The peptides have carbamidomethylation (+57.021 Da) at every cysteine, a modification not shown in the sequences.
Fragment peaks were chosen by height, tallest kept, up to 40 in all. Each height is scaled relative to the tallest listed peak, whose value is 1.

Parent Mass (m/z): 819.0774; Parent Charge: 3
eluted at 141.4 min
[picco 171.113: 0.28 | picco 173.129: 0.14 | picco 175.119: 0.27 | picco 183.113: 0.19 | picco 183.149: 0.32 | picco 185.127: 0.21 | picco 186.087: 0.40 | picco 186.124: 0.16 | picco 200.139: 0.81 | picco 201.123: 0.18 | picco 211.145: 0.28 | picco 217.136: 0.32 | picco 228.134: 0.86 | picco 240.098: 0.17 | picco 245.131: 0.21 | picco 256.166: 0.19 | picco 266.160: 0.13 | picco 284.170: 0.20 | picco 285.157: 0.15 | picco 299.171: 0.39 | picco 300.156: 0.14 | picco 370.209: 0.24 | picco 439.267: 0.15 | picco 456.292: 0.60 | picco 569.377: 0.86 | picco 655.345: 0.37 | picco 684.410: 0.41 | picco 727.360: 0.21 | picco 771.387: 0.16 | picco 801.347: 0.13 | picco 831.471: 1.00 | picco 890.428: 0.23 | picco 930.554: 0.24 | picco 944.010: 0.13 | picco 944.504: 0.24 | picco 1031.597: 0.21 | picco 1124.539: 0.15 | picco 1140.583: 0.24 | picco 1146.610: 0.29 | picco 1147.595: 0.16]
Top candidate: VAEQLDAYYANADTVFDLPLAR, 0.99
Modifications: none
Calculated monoisotopic mass: 2454.2067 Da
Precursor mass error: +1.5 ppm
Explained intensity: 56%
Backbone bonds with an ion: 13 of 21
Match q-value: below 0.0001
Source protein: Methylated-DNA (Protein)-cysteine S-methyltransferase (ogt1, Q1LR20)
Protein positions: 48-69
Protein's organism: Cupriavidus metallidurans
Measured neutral mass: 2454.210 Da
Fragment ions:
  171.113 b2
  173.129 int. TV-CO
  175.119 y1
  183.113 int. TV-H2O
  183.149 int. LP-CO
  185.127 int. LA
  186.087 int. AN
  201.123 int. TV
  211.145 int. LP
  300.156 b3
  439.267 y4-NH3
  456.292 y4
  569.377 y5
  684.410 y6
  727.360 b7
  831.471 y7
  890.428 b8
  930.554 y8
  1031.597 y9
  1124.539 b10
  1146.610 y10
Probably mixed in: NLAAIMITYPSTHGVFEQGVQQICDIVHK, 4+, precursor 818.17. Ions: b2 228.134, y2 284.170, b3 299.171, b4 370.209, y6 771.387, y9 1140.583

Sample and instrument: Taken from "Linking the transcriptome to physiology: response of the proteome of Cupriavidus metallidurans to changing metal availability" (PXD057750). The biological material was derived from Cupriavidus metallidurans CH34. Conditions of this sample: medium: Tris-buffered mineral salt medium with sodium gluconate. Enzyme: trypsin. Fragment spectra were generated by HCD and measured on Orbitrap Exploris 480.